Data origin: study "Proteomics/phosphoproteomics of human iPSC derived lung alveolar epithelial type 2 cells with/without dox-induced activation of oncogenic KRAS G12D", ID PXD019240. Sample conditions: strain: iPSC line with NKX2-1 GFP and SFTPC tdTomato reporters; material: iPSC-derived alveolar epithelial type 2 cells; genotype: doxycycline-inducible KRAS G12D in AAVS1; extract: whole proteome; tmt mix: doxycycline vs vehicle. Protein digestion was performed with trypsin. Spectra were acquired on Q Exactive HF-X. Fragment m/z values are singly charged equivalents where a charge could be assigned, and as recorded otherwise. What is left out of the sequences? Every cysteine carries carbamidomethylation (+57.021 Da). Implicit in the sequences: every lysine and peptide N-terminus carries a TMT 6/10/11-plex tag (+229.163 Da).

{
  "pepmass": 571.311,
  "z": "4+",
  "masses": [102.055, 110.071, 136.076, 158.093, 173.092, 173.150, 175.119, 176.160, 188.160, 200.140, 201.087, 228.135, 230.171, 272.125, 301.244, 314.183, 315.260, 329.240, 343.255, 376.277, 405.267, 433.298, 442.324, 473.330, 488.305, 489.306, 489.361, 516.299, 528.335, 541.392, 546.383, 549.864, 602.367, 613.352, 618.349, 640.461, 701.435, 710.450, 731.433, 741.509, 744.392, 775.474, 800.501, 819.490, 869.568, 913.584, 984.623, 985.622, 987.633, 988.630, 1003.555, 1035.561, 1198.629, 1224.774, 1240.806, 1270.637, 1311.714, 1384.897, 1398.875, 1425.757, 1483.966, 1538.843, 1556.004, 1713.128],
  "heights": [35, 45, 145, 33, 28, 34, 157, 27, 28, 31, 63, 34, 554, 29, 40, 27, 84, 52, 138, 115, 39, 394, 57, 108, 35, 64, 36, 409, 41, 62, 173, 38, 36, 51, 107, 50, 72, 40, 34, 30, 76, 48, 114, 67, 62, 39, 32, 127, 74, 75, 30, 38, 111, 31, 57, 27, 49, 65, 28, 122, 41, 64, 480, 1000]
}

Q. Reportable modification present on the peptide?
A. No modification to report.

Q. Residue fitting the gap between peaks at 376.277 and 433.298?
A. The separation is 57.021, consistent with glycine (G) at residue mass 57.021.

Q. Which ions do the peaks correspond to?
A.
ion	m/z
immonium E	102.055
immonium Y	136.076
whole tag	230.171
y1	376.277
y2	433.298
a3	488.305
b3	516.299
b4	613.352
b5	744.392
y5	819.490
y7	1035.561
y8	1198.629
y9	1311.714
y10	1425.757
y11	1538.843

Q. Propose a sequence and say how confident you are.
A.
* TGQPMINLYTDRETGK	99%